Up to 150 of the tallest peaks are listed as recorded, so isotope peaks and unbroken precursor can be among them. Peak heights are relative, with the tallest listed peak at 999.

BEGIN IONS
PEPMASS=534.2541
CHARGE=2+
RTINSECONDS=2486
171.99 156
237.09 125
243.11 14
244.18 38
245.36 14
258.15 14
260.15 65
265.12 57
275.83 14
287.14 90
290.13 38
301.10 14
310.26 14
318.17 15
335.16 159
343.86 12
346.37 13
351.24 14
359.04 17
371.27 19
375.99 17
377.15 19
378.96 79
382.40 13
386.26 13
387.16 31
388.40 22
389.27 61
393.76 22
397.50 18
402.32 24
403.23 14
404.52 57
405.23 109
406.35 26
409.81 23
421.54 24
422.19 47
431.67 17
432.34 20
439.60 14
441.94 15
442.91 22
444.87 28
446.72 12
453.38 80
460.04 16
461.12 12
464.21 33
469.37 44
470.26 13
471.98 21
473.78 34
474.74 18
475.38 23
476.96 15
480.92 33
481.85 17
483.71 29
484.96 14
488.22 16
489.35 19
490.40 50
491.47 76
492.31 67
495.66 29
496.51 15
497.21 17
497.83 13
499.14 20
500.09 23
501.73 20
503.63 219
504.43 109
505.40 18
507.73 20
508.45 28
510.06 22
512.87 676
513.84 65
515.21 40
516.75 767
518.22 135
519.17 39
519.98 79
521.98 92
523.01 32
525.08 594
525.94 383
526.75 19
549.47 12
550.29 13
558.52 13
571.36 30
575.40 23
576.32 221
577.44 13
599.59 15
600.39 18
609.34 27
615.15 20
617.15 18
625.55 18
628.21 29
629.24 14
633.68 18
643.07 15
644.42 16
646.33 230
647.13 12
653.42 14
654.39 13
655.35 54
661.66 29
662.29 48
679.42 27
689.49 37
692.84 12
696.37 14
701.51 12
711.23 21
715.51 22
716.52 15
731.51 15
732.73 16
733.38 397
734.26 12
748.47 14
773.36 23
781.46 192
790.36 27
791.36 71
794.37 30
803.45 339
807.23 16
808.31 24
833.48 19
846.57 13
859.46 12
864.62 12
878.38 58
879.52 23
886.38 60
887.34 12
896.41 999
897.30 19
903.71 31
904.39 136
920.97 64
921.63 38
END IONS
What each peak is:
- 171.99: b(1)
- 260.15: y(2)
- 335.16: b(2)
- 389.27: y(3)
- 405.23: b(3)-NH3
- 406.35: b(3)-NH3 M+1
- 422.19: b(3)
- 518.22: y(4)
- 519.17: y(4) M+1
- 525.08: precursor-H2O 2+
- 646.33: y(5)
- 662.29: b(5)-NH3
- 733.38: y(6)
- 734.26: y(6) M+1
- 790.36: b(6)-H2O
- 791.36: b(6)-NH3
- 808.31: b(6)
- 878.38: y(7)-H2O
- 879.52: y(7)-H2O M+1
- 896.41: y(7)
- 897.30: y(7) M+1
- 904.39: b(7)-NH3
Match: [Carbamyl]-QYSQEELK [highly likely]
Molecular formula: C45H70N12O18; Theoretical neutral mass: 1066.4931 Da; Error: +0.5 ppm; Matched intensity: 36%; Bonds covered: 6 of 7; Protein match: DNA-directed RNA polymerase subunit delta (rpoE, P12464); Residues: 5-12; Organism: Bacillus subtilis; Order not fixed by the main ion series: L7-K8

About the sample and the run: Organism of origin: Bacillus subtilis subsp. subtilis str. 168. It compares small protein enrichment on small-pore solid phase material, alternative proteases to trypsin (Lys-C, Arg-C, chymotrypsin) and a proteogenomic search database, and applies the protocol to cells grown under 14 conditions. Sample details: strain: 168 trp+; material: cells; extract: Lys-C digest; method: LTQ Orbitrap Elite, CID. Digestion: trypsin. Acquired with CID fragmentation. MS2 resolution: low (0.5 m/z tolerance).